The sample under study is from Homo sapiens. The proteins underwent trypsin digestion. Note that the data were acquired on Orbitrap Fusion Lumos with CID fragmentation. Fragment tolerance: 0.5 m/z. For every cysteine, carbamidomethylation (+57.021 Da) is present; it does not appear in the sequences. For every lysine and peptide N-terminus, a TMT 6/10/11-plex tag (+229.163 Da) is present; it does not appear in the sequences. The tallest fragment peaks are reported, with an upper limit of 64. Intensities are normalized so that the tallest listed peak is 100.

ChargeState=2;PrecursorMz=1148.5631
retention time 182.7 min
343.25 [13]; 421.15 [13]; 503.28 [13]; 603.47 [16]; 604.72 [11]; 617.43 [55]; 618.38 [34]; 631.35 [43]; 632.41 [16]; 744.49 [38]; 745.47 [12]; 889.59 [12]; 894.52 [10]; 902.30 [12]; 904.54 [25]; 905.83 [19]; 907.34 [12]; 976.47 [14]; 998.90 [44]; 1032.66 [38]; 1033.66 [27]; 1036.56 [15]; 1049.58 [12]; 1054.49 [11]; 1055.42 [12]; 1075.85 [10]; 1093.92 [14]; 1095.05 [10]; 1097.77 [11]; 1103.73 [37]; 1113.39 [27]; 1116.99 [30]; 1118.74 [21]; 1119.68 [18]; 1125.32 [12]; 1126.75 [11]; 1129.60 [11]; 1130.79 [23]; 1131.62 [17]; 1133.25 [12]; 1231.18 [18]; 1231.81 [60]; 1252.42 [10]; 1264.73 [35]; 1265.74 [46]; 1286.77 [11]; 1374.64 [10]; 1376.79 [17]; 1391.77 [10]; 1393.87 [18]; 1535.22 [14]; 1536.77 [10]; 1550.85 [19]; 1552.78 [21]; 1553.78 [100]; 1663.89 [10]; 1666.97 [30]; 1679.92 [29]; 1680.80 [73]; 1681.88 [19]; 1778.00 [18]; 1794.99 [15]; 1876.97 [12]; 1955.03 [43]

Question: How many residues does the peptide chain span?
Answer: 16 residues in total.

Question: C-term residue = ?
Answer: Arginine, i.e. R.

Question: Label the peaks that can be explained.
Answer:
ion	m/z
y5	617.43
y10	1264.73
y12	1552.78
b1	343.25
b2	503.28
b3	631.35
b4	744.49
b5	904.54
b6	1032.66
b10	1550.85
b11	1679.92
y7-NH3	889.59
y8-NH3	1036.56
y11-H2O	1374.64
b7-NH3	1129.60
a3	603.47
a7	1118.74
b3 M+1	632.41
b4 M+1	745.47
b6 M+1	1033.66

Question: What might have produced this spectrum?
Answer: {"LCQICQNPFCEPVFVR": "confident, 99%"}

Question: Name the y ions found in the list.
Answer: y5, y10 and y12.